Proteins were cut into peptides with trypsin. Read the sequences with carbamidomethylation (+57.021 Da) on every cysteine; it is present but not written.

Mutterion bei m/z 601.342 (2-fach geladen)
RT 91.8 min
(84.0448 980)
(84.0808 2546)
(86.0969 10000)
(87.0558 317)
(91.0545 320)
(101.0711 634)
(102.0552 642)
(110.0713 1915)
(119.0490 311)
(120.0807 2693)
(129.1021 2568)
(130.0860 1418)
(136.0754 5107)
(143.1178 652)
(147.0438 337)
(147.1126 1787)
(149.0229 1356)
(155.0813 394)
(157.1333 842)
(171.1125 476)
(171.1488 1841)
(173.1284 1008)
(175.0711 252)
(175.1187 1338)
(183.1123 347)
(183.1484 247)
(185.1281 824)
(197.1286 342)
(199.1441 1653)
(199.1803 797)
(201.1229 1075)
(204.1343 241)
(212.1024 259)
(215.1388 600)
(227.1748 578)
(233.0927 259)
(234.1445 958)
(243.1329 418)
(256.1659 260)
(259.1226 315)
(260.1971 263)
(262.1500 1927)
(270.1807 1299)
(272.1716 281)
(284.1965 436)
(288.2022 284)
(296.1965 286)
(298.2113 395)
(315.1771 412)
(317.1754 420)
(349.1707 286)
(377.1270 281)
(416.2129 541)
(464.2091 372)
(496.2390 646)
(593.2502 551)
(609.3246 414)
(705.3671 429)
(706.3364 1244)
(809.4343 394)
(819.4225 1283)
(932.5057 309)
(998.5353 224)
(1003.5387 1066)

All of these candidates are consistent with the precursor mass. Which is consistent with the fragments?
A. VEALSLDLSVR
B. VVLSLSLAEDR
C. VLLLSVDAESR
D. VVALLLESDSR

Answer: D
Tally of matched b and y ions: 1 for A, 3 for B, 2 for C and 10 for D.

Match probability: 99%
Marked peaks:
immonium E-H2O: 84.0448
immonium L/I: 86.0969
immonium E: 102.0552
a2: 171.1488
y1: 175.1187
b2: 199.1441
y2: 262.1500
b3: 270.1807
VAL internal: 284.1965
ALL internal: 298.2113
y4: 464.2091
y5: 593.2502
y6: 706.3364
y7: 819.4225
y8: 932.5057
y9: 1003.5387